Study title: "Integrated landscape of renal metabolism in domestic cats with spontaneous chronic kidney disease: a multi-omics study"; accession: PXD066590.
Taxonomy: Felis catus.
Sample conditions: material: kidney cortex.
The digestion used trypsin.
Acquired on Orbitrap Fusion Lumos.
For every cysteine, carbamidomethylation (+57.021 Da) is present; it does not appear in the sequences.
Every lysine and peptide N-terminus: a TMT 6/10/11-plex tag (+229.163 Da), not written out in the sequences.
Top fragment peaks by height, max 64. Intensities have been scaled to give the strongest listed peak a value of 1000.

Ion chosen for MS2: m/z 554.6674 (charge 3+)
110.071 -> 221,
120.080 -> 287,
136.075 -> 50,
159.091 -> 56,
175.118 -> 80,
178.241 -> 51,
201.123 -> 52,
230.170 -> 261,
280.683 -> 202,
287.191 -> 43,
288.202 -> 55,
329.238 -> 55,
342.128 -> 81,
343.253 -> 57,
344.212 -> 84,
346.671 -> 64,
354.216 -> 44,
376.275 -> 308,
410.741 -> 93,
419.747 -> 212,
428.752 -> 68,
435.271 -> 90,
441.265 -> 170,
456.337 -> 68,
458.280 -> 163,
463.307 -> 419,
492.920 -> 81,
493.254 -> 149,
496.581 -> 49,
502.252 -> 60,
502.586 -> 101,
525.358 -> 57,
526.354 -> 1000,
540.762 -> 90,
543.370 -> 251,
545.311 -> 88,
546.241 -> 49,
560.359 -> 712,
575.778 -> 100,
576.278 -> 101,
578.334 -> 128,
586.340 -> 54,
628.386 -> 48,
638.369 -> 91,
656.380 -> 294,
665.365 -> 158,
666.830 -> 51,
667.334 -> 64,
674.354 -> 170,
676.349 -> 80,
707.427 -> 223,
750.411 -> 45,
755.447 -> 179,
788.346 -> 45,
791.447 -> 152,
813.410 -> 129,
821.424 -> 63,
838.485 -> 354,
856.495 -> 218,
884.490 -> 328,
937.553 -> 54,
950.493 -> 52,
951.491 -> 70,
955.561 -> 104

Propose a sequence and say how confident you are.
VEPTVTVFPSK [0.99]

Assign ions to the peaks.
120.080 F immonium; 230.170 intact tag; 280.683 y3++; 329.238 b1; 354.216 y4++; 376.275 y1; 458.280 b2; 463.307 y2; 560.359 y3; 628.386 a4; 638.369 b4-H2O; 656.380 b4; 707.427 y4; 755.447 b5; 838.485 b6-H2O; 856.495 b6; 937.553 b7-H2O; 955.561 b7

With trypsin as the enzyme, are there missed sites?
None present.

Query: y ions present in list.
y1, y2, y3 and y4.

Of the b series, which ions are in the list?
b1, b2, b4, b5, b6 and b7.